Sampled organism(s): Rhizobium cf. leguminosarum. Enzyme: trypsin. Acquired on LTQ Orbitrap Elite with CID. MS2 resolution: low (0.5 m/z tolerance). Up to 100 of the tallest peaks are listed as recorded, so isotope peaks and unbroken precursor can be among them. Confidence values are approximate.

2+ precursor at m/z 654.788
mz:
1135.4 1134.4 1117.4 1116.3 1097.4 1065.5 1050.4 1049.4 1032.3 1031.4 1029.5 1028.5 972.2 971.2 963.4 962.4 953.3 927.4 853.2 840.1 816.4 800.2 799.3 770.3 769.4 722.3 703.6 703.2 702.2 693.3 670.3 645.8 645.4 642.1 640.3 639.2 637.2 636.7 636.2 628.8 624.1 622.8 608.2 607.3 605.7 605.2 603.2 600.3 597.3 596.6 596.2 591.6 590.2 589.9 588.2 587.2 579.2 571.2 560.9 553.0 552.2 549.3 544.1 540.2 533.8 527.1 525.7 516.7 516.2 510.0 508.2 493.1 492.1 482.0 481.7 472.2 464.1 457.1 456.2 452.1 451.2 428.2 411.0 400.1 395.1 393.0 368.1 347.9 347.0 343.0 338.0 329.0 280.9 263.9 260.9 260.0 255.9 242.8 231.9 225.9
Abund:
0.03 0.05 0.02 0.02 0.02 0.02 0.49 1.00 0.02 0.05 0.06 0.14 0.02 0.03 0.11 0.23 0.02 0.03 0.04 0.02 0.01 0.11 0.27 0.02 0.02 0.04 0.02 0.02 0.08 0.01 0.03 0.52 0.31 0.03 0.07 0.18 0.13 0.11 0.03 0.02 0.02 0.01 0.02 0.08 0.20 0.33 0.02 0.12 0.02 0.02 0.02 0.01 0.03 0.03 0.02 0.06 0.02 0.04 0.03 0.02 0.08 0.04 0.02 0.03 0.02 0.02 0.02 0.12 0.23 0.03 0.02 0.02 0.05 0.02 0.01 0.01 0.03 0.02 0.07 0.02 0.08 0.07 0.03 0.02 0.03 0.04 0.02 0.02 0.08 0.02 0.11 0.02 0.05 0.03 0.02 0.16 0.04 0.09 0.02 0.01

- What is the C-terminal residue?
  R, that is, arginine.

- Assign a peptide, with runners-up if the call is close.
  VC[Carbamidomethyl]SYC[Carbamidomethyl]STLYR (0.99)

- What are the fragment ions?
  260.0  b2
329.0  b3-H2O
338.0  y2
347.0  b3
400.1  y6^2
451.2  y3
452.1  y3 isotope
492.1  b4-H2O
493.1  b4-H2O isotope
510.0  b4
516.2  y8-H2O^2
552.2  y4
553.0  y4 isotope
605.2  y9^2
639.2  y5
640.3  y5 isotope
642.1  a5
645.8  precursor-H2O^2
670.3  b5
799.3  y6
800.2  y6 isotope
962.4  y7
963.4  y7 isotope
971.2  b8
972.2  b8 isotope
1031.4  y8-H2O
1049.4  y8
1050.4  y8 isotope
1134.4  b9
1135.4  b9 isotope